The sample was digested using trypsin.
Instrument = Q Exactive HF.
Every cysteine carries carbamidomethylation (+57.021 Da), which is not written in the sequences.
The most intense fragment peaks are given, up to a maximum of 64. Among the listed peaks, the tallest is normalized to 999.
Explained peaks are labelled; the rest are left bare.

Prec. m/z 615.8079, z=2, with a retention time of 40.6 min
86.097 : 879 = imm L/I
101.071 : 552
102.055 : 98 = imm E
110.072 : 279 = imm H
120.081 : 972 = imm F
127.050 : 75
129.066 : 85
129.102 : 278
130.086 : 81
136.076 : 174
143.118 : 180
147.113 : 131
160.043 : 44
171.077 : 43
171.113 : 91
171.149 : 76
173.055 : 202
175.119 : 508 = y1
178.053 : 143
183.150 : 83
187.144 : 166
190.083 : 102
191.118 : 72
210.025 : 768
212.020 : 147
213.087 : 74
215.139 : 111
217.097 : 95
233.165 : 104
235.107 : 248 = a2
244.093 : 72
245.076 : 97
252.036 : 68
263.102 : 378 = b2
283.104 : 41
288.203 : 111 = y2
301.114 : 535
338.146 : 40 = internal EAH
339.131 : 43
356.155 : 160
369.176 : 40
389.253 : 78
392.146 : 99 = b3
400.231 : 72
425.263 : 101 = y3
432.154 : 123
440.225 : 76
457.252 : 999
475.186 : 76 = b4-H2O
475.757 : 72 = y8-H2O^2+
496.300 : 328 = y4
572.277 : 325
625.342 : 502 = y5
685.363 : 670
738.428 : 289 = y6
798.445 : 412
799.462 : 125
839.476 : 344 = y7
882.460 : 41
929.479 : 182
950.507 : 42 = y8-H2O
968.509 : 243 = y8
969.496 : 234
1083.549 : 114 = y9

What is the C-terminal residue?
Arginine, symbol R.

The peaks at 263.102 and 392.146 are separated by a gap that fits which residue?
The spacing comes out at 129.044. That corresponds to glutamate (E), residue mass 129.043.

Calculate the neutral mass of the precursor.
1229.601 Da, the result of (m/z minus 1.00728) times 2.

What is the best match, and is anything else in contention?
FDETIEAHLR
Confidence in the match: firm

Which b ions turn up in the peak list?
b2 and b3.

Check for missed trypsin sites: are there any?
No site was missed.

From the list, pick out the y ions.
y1, y2, y3, y4, y5, y6, y7, y8 and y9.

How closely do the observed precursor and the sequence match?
By calculation the m/z is 615.8093, which means an error of -2.3 ppm.